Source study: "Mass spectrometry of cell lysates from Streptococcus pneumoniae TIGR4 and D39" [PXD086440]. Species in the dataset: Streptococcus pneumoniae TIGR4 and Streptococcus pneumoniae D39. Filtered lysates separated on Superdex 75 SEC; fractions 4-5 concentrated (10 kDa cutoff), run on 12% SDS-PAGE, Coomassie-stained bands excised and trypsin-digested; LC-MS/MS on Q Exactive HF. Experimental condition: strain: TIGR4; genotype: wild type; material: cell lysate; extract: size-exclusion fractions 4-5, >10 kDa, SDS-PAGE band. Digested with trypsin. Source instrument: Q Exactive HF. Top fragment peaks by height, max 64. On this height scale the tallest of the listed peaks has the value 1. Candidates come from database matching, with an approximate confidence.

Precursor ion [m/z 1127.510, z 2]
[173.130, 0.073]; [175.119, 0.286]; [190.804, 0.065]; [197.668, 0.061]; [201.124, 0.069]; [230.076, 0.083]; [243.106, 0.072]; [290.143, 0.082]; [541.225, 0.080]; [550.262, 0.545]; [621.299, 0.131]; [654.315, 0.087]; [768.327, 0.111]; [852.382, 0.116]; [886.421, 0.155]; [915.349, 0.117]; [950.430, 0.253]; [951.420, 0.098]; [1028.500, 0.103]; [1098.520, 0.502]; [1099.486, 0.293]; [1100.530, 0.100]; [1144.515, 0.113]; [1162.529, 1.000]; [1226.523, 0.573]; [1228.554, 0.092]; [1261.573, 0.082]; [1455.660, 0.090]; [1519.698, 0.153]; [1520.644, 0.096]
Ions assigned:
173.130,a2
175.119,y1
201.124,b2
290.143,y2
550.262,y4
621.299,y5
654.315,b6-NH3
768.327,y6
1028.500,b10
1226.523,y10
Proposed peptides: {"LSLDNQSGNVPDVM(+15.99)M(+15.99)APYDR": "90%"}
Elemental formula: C93H148N26O35S2
Calculated monoisotopic mass: 2253.0042 Da
Share of listed intensity explained: 36%
Bond coverage: 7 of 19
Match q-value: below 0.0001
Source protein: Maltooligosaccharide ABC transporter solute-binding lipoprotein (malX, P59213)
Residues: 85-104
Organism: Streptococcus pneumoniae
Observed mass: 2253.005 Da
Stretches of unproven order: L1-S2, L3-V10, P11-M14, P17-Y18